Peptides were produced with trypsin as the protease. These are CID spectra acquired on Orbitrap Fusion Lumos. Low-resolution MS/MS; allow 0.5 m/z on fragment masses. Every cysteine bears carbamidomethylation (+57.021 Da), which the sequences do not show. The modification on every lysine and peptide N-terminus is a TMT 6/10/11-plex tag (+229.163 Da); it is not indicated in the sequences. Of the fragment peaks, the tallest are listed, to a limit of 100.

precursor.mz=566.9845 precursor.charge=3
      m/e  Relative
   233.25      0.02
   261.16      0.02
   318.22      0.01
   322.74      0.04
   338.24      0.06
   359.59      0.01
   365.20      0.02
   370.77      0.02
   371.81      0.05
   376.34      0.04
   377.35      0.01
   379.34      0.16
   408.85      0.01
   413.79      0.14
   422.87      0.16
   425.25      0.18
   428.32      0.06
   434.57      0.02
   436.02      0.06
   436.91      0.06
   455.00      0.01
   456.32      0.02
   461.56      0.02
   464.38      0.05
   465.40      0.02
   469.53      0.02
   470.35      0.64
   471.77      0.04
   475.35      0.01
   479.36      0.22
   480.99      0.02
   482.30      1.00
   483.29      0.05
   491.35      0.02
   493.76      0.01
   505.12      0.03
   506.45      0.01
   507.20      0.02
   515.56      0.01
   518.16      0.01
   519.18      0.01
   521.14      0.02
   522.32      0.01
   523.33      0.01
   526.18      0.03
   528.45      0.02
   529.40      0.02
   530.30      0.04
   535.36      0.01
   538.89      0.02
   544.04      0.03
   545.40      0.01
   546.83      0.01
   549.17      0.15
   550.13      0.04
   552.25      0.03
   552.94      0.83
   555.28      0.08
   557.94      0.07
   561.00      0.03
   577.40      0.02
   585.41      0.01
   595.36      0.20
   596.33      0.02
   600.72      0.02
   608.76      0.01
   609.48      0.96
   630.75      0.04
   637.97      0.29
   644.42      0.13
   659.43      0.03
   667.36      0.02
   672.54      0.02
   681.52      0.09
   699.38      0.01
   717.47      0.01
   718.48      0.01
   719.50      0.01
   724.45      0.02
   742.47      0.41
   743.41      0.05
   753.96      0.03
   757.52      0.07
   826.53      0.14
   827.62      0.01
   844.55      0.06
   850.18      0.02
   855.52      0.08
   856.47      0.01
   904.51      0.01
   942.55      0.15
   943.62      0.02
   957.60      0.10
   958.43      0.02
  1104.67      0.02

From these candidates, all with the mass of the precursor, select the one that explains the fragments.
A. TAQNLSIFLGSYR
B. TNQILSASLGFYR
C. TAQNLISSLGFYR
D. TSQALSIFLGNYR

Answer: A, TAQNLSIFLGSYR. The counts of b and y ions that match are 18 for A, 5 for B, 11 for C and 2 for D.

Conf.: 99%
Explained peaks: y4 = 482.30; b9++ = 609.48; b8++ = 552.94; b7-H2O++ = 470.35; y6 = 742.47; b10++ = 637.97; b7++ = 479.36; y5 = 595.36; y3 = 425.25; b6++ = 422.87; b5++ = 379.34; y8 = 942.55; b6-H2O++ = 413.79; b6-H2O = 826.53; b4 = 644.42; b7 = 957.60; b11++ = 681.52; y7 = 855.52; b5 = 757.52; b6 = 844.55; y7++ = 428.32; y2 = 338.24; y6 isotope = 743.41; y6++ = 371.81; y4 isotope = 483.29; y4-H2O = 464.38; y8++ = 471.77; b3 = 530.30; b12-H2O++ = 753.96; y5 isotope = 596.33; b8 = 1104.67; b7 isotope = 958.43; y8 isotope = 943.62; y4-H2O isotope = 465.40; b6-H2O isotope = 827.62; y7 isotope = 856.47